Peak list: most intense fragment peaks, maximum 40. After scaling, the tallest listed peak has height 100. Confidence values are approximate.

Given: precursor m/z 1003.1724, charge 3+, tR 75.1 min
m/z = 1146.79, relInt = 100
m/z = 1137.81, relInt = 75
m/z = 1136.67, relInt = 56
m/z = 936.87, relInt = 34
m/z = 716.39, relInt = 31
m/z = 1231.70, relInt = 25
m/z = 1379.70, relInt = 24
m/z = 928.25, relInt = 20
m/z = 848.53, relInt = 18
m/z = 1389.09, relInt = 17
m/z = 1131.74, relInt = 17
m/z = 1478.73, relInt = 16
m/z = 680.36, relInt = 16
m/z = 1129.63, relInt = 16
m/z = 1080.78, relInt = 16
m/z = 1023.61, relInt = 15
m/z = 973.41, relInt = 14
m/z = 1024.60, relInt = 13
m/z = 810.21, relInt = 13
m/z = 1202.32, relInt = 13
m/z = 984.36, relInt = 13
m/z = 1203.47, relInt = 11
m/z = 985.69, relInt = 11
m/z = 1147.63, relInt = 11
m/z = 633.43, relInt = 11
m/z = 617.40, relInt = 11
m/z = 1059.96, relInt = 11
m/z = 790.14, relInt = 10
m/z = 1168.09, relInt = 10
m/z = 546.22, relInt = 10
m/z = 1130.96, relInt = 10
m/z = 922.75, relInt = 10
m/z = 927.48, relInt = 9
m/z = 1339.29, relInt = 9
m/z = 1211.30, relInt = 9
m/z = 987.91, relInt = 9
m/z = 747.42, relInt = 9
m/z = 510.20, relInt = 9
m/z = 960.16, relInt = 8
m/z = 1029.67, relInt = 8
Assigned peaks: 633.43 = y(7) | 747.42 = y(8) | 848.53 = y(9) | 810.21 = y(16)++ | 936.87 = y(19)++ | 1146.79 = y(23)++ | 1211.30 = y(24)++ | 716.39 = b(7) | 1023.61 = b(10) | 1136.67 = b(11) | 617.40 = b(12)++ | 1080.78 = b(21)++ | 1231.70 = b(24)++ | 1339.29 = b(27)++ | 1389.09 = b(28)++ | 927.48 = y(19)-H2O++ | 1137.81 = y(23)-H2O++ | 1202.32 = y(24)-H2O++
Proposed sequence: ALVDGMEPPLLPGVLDAEDQVTNSGGTVGR (prob. 90%)
Modified residues: none
Formula: C128H211N35O46S
Error: -0.5 ppm
Intensity explained: 63%
Bonds covered: 12 of 29
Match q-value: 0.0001
Protein: Rhodanese domain-containing protein (Tb05.28F8.480, Q57W37)
Position in protein: 427-456
Organism: Trypanosoma brucei
Precursor neutral mass: 3006.495 Da

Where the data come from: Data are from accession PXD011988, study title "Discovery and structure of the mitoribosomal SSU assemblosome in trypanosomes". The sample was sourced from Trypanosoma brucei brucei TREU927. Experimental condition: strain: TREU927; material: affinity-purified mitoribosomal small subunit assembly intermediate. Digestion was done with trypsin. The spectra were recorded on LTQ Orbitrap Elite. Low-resolution MS/MS; allow 0.5 m/z on fragment masses.